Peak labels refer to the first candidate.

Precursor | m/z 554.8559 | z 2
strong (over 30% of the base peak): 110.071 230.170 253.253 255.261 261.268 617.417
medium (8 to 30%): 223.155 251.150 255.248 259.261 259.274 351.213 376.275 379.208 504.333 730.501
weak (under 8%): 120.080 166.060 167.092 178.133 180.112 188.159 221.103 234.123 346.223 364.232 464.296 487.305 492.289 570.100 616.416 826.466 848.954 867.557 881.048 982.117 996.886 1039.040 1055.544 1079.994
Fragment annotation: 376.275 y1 +K(tmt); 504.333 y2 +Q; 617.417 y3 +L; 730.501 y4 +L; 867.557 y5 +H; 379.208 b4; 492.289 b5 +L; 487.305 y2-NH3; 351.213 a4; 464.296 a5; 223.155 int IH-CO; 251.150 int IH; 364.232 int IHL; 110.071 immonium H; 230.170 whole tag
Hits: {"GAIHLLQK(tmt)": "almost certain"}
PTMs: a TMT 6/10/11-plex tag on K8 | Theoretical neutral mass: 1107.6967 Da | Intensity explained: 59% | Backbone bonds with an ion: 5 of 7 | Precursor neutral mass: 1107.697 Da | Order not fixed by the main ion series: G1-I3

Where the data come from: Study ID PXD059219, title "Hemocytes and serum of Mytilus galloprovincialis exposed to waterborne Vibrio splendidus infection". The sample comes from Mytilus galloprovincialis. Protease for the digest: trypsin. Analysis was carried out on LTQ Orbitrap Elite.